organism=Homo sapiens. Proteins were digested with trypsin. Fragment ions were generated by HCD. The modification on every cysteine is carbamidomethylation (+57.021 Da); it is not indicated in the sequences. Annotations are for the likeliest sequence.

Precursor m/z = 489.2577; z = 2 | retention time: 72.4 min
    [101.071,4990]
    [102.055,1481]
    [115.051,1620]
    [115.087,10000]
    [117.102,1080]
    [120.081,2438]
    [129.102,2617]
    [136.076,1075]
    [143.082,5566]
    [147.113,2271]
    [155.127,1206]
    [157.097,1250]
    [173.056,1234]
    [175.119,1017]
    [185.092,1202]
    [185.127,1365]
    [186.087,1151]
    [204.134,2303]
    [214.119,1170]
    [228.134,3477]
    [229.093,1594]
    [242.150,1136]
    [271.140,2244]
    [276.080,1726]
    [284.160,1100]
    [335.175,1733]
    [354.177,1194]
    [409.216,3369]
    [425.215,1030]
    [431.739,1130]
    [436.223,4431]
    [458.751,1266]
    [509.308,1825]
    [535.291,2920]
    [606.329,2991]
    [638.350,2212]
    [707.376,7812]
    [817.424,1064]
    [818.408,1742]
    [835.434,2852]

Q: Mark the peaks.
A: 147.11: y1 +K; 204.13: y2 +G; 335.18: y3 +M; 436.22: y4 +T; 535.29: y5 +V; 606.33: y6 +A; 707.38: y7 +T; 835.43: y8 +Q; 143.08: b1 +[Carbamyl]-V; 271.14: b2 +Q; 129.10: y1-18; 817.42: y8-18; 818.41: y8-17; 409.22: y8-18^2; 354.18: b3-18; 425.22: b4-18; 115.09: a1; 101.07: Imm-Q

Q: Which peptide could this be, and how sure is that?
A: [Carbamyl]-VQTAVTMGK
Confidence in the match: 0.99

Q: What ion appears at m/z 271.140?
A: The identity of the m/z 271.140 peak is b2: the first 2 residues (VQ), charge 1+.

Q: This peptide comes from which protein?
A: Charged multivesicular body protein 1b (CHMP1B, Q7LBR1), residues 79 to 87.

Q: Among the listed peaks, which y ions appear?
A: y1, y2, y3, y4, y5, y6, y7 and y8.